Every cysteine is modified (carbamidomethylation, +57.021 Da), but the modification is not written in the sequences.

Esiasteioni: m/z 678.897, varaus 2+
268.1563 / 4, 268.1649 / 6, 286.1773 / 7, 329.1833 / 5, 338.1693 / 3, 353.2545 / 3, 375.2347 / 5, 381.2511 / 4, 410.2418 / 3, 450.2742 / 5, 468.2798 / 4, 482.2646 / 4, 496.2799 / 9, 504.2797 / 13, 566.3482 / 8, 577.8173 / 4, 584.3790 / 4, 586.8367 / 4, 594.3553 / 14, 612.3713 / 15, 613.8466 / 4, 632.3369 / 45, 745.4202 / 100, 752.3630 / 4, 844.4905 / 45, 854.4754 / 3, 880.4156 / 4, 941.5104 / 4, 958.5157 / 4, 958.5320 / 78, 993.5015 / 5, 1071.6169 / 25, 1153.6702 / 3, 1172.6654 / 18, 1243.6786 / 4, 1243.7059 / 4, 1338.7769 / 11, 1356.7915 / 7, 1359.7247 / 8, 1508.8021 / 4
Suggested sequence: LATLNVLQELSR (0.99)
Order not shown by the fragments: L10-R12
Fragment annotation: 375.2347 [y3 +LSR], 504.2797 [y4 +E], 632.3369 [y5 +Q], 745.4202 [y6 +L], 844.4905 [y7 +V], 958.5320 [y8 +N], 1071.6169 [y9 +L], 1172.6654 [y10 +T], 586.8367 [y10^2], 1243.7059 [y11 +A], 286.1773 [b3 +LAT], 612.3713 [b6 +LNV], 941.5104 [y8-17], 613.8466 [y11-17^2], 268.1649 [b3-18], 381.2511 [b4-18], 496.2799 [b5-17], 584.3790 [a6], 1356.7915 [parent], 329.1833 [internal TLN]

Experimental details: The analysed material came from Adineta vaga. Recorded for this sample: material: whole animal soluble protein extract. Protease for the digest: trypsin. The mass spectrometer was timsTOF Pro.